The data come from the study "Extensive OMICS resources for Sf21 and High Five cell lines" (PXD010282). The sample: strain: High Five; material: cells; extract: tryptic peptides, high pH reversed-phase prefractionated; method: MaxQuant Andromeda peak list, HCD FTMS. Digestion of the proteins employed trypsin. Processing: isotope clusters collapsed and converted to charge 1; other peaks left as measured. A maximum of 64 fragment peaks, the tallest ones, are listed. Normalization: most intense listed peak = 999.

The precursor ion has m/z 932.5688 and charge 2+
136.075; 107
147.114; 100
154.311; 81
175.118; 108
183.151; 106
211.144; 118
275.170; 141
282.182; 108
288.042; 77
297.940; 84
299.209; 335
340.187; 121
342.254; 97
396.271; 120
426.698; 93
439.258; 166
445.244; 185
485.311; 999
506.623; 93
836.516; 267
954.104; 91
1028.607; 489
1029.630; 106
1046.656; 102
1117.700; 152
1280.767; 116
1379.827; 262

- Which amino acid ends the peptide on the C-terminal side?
  Residue: lysine (K).

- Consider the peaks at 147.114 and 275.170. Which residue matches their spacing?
  Gap of 128.056 observed, consistent with residue mass 128.059 for glutamine (Q).

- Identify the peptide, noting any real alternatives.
  1. KGIPIEVVPLAYVPIQK (near certain)

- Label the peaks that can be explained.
  - 147.11: y1
- 275.17: y2
- 485.31: y4
- 1028.61: y9
- 299.21: b3
- 836.52: b8
- 1046.66: b10
- 1117.70: b11
- 1280.77: b12
- 1379.83: b13
- 282.18: b3-NH3
- 1029.63: b10-NH3
- 183.15: IP-CO internal
- 211.14: IP internal
- 340.19: PIE internal
- 439.26: PIEV internal
- 445.24: PLAY internal
- 136.08: imm. Y

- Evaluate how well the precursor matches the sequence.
  By calculation the m/z is 932.5690, which means an error of -0.2 ppm.

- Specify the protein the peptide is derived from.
  ribose-5-phosphate isomerase (LOC113508342, A0A7E5X385, Trichoplusia ni), residues 165 to 181.

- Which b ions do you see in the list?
  b3, b8, b10, b11, b12 and b13.